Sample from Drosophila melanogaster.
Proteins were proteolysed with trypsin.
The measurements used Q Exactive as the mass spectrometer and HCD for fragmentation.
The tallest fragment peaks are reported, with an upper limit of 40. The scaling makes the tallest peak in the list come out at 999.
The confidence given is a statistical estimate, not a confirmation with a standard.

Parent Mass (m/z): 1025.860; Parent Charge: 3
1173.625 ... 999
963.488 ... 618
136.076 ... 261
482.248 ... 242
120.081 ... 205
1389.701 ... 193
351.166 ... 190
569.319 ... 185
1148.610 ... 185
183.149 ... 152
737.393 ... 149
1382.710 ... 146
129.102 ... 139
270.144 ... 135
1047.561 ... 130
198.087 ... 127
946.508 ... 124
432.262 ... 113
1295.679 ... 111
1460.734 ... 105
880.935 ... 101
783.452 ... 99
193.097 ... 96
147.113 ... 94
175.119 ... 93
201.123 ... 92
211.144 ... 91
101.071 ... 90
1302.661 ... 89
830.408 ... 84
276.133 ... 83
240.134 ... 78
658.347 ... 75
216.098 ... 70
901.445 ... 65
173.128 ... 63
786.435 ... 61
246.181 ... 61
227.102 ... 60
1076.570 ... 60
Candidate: LSSLQEKPPSVSSFQASEPLPESQSFIR
Estimated confidence: 0.90
Also possible: none
Mods: none
Theoretical neutral mass: 3074.5560 Da
Share of listed intensity explained: 62%
Bond coverage: 10 of 27
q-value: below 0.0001
Measured neutral mass: 3074.558 Da
Fragment ions:
y1+	175.119
y6+	737.393
y8+	963.488
y8++	482.248
y9+	1076.570
y10+	1173.625
y11+	1302.661
y12+	1389.701
y13+	1460.734
b2+	201.123
b7+	786.435
b3-H2O+	270.144
a2+	173.128
int(PL-CO)	183.149
int(SQ-H2O)	198.087
int(PL)	211.144
int(SQ)	216.098
int(EP)	227.102
int(FQ)	276.133
Imm-Q	101.071
Imm-F	120.081